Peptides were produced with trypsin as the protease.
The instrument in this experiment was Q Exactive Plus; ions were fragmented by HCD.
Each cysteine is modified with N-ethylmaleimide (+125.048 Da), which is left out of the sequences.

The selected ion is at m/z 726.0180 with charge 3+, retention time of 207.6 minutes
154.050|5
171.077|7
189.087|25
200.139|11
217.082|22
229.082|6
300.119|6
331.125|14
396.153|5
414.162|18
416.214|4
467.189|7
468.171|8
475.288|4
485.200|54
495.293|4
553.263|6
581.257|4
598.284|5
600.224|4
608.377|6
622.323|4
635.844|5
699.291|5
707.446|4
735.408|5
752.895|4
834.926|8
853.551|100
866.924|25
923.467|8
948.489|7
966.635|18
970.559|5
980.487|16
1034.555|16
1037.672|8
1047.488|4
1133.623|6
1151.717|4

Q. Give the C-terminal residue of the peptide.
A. It is lysine (K).

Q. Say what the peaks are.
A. 475.29 (y4), 622.32 (y5 +M(ox)), 735.41 (y6 +I), 1034.56 (y9 +GEI), 1133.62 (y10 +V), 635.84 (y11²⁺ +H), 752.90 (y13²⁺ +SF), 866.92 (y14²⁺ +C), 923.47 (y15²⁺ +I), 980.49 (y16²⁺ +N), 217.08 (b2 +SE), 331.13 (b3 +N), 970.56 (y9-CH4SO), 834.93 (y14-CH4SO²⁺), 948.49 (y16-CH4SO²⁺), 189.09 (a2), 600.22 (CSFH internal)

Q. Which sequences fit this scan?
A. SENICSFHVGEIIM(ox)SLQK
Assignment confidence: firm